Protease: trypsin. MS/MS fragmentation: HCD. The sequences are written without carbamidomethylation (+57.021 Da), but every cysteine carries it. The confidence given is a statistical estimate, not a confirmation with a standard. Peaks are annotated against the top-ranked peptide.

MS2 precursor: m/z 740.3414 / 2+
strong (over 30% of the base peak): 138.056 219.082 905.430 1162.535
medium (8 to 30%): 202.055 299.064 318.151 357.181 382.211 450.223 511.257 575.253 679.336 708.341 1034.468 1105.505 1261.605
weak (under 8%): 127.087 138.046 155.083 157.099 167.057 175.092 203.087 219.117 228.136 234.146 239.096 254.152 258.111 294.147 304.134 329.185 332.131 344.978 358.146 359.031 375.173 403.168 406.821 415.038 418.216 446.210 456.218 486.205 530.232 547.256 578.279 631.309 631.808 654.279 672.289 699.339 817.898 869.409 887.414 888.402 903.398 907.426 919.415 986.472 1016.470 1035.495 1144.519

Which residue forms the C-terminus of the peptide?
K, that is, lysine.

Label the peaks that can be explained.
b2-CH4SO = 155.08 | int. VG = 157.10 | b2 = 219.08 | int. VGA = 228.14 | y2 = 234.15 | b3-CH4SO = 254.15 | int. GAE = 258.11 | int. M[+15.9949]VG = 304.13 | b3 = 318.15 | int. VGAE = 357.18 | b4 = 375.17 | b5-CH4SO = 382.21 | a5 = 418.22 | b5 = 446.21 | y4 = 450.22 | b6-CH4SO = 511.26 | a6 = 547.26 | b6 = 575.25 | y5 = 578.28 | y12²⁺ = 631.31 | y12²⁺ isotope = 631.81 | int. PETQSE = 672.29 | y6 = 679.34 | p-CH4SO²⁺ = 708.34 | y8-H2O = 887.41 | y8-NH3 = 888.40 | y8 = 905.43 | y9-H2O = 1016.47 | y9 = 1034.47 | y10 = 1105.51 | y11-H2O = 1144.52 | y11 = 1162.54 | y12 = 1261.61

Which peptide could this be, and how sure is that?
1) AM[+15.9949]VGAEPETQSESK (confidence 99%)

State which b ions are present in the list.
b2, b3, b4, b5 and b6.

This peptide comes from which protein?
Armadillo repeat-containing X-linked protein 4 (ARMCX4, Q5H9R4), residues 105 to 118.